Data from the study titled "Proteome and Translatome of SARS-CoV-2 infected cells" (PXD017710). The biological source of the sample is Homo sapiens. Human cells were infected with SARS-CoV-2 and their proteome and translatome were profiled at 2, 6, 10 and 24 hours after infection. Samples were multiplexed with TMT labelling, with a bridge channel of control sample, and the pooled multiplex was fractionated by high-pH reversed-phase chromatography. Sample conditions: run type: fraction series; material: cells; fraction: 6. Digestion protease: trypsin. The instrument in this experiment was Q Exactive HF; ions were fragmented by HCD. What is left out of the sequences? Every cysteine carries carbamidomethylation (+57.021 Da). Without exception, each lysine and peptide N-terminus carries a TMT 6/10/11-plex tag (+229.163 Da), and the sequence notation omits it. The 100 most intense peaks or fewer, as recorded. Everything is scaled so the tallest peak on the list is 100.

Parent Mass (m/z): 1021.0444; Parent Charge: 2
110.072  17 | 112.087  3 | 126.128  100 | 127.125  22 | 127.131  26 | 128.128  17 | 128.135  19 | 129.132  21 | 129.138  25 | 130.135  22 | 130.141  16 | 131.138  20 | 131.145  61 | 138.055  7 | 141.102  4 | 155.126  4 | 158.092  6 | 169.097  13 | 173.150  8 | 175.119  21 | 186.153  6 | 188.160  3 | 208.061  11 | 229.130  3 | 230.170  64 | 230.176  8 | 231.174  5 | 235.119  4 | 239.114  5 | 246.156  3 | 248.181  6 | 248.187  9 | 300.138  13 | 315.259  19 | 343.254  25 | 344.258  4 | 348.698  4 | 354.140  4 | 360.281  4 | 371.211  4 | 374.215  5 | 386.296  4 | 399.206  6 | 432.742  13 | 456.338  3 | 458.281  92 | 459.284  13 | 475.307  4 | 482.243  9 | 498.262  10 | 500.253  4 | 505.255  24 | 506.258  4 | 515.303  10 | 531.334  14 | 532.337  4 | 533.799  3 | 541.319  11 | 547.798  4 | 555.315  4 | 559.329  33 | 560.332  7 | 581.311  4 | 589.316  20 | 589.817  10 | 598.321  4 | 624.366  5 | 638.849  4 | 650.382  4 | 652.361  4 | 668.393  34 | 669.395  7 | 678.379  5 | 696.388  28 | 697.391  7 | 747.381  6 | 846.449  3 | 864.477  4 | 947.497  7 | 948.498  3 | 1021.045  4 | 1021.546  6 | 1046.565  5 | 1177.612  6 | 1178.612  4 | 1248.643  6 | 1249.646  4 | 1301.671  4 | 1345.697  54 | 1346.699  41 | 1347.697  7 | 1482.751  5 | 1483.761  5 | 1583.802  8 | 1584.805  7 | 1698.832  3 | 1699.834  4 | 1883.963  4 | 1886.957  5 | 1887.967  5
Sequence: LDTHPAMVTVLEMGAAR
Conf.: 0.99
Modified residues: only the fixed ones
Formula: C85[13C]4H150N23[15N]O26S2
Monoisotopic mass: 2040.0699 Da
Precursor mass error: +2.1 ppm
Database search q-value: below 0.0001
From protein: Heat shock protein 75 kDa, mitochondrial (TRAP1, Q12931)
Position in protein: 603-619
Order taken from the database: L11-E12, G14-A15
Fragment matches: 110.07 -> Imm-H, 112.09 -> Imm-R-NH3, 126.13 -> reporter, 127.13 -> reporter, 127.13 -> reporter, 128.13 -> reporter, 128.14 -> reporter, 129.13 -> reporter, 129.14 -> reporter, 130.14 -> reporter, 130.14 -> reporter, 131.14 -> reporter, 131.15 -> reporter, 141.10 -> int(PA-CO), 158.09 -> y1-NH3, 169.10 -> int(PA), 175.12 -> y1, 229.13 -> y2-NH3, 230.17 -> tag ion, 231.17 -> tag ion isotope, 235.12 -> int(HP), 239.11 -> int(TH), 246.16 -> y2, 300.14 -> int(PAM), 315.26 -> a1, 343.25 -> b1, 344.26 -> b1 isotope, 354.14 -> int(DTH), 374.22 -> y4, 399.21 -> int(PAMV), 458.28 -> b2, 459.28 -> b2 isotope, 500.25 -> int(PAMVT), 505.26 -> y5, 506.26 -> y5 isotope, 531.33 -> a3, 532.34 -> a3 isotope, 541.32 -> b3-H2O, 547.80 -> b8 2+, 559.33 -> b3, 560.33 -> b3 isotope, 598.32 -> b9 2+, 638.85 -> b10-H2O 2+, 668.39 -> a4, 669.40 -> a4 isotope, 678.38 -> b4-H2O, 696.39 -> b4, 697.39 -> b4 isotope, 747.38 -> y7, 846.45 -> y8, 864.48 -> b6, 947.50 -> y9, 948.50 -> y9 isotope, 1021.05 -> parent 2+, 1021.55 -> parent 2+ isotope, 1046.57 -> y10, 1177.61 -> y11, 1178.61 -> y11 isotope, 1248.64 -> y12, 1249.65 -> y12 isotope, 1345.70 -> y13, 1346.70 -> y13 isotope, 1347.70 -> y13 2nd isotope, 1482.75 -> y14, 1483.76 -> y14 isotope, 1583.80 -> y15, 1584.81 -> y15 isotope, 1698.83 -> y16, 1699.83 -> y16 isotope